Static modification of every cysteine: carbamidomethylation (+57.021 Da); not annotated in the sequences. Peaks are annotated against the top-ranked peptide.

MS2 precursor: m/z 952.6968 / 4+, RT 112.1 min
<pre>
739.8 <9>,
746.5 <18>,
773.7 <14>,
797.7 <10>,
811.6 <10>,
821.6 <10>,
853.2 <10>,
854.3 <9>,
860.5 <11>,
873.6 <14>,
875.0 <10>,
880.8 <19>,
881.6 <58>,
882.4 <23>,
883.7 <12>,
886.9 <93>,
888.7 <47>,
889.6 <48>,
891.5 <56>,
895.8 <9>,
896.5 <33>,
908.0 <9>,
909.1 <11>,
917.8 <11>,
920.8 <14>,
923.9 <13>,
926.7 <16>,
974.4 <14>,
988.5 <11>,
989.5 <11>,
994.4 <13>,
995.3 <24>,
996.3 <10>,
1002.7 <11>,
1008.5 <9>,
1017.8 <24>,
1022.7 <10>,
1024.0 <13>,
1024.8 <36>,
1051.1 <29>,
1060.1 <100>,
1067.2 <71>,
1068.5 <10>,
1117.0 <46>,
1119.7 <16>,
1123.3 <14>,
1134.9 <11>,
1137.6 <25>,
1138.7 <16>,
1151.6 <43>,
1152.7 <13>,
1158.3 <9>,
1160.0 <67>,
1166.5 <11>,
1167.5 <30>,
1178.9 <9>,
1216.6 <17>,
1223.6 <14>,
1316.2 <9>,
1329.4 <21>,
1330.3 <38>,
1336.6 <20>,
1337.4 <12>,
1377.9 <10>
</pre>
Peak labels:
mz,ion
881.6,y15(2+)
995.3,y17(2+) +QV
1160.0,y20(2+) +SIE
1329.4,y23(2+) +PEI
886.9,y23(3+)
988.5,b8
1151.6,b9 +Y
974.4,b16(2+)
1024.0,b17(2+) +V
1117.0,b19(2+) +GQ
1152.7,b9 iso1
Best match: QIECQAE[+14.0157]DYPEISIEQVGQVVQCDVHYGLVCK
Confidence: 0.10
Other contenders: QIE[+14.0157]CQAEDYPEISIEQVGQVVQCDVHYGLVCK (confidence 0.10); QIECQAEDYPEISIE[+14.0157]QVGQVVQCDVHYGLVCK (confidence 0.10); QIECQAED[+14.0157]YPEISIEQVGQVVQCDVHYGLVCK (confidence 0.05)
The doubt is over which residue is modified.

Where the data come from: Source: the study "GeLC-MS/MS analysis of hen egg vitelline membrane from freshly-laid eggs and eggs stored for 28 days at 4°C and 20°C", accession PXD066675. Taxonomy: Gallus gallus. Sample conditions: strain: Lohmann Tradition laying hens; material: egg vitelline membrane; time: 0 days (freshly laid); treatment: none (freshly laid). Peptides were produced with trypsin as the protease. MS instrument: LTQ Orbitrap Velos. Fragment masses are of low resolution, good to about 0.5 m/z.